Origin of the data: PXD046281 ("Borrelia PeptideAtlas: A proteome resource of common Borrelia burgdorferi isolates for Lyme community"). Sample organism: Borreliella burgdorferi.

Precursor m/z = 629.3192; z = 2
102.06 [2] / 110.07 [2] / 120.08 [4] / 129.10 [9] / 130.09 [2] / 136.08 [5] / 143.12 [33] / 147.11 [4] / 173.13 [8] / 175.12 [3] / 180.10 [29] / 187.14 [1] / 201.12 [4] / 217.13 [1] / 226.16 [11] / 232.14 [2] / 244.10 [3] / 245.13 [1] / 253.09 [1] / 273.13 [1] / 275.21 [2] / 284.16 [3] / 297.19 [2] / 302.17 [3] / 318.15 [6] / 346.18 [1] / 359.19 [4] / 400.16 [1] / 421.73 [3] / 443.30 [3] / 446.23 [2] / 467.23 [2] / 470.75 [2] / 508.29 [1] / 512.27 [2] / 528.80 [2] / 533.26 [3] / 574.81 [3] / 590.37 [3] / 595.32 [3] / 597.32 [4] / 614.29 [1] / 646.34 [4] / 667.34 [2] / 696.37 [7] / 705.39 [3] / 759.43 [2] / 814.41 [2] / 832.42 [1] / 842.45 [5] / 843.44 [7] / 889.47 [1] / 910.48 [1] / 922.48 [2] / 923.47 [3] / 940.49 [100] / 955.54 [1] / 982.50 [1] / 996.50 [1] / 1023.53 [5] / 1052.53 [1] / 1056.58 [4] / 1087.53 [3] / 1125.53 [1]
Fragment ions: nothing assigned
Likeliest peptide: no confident match
Observed mass: 1256.624 Da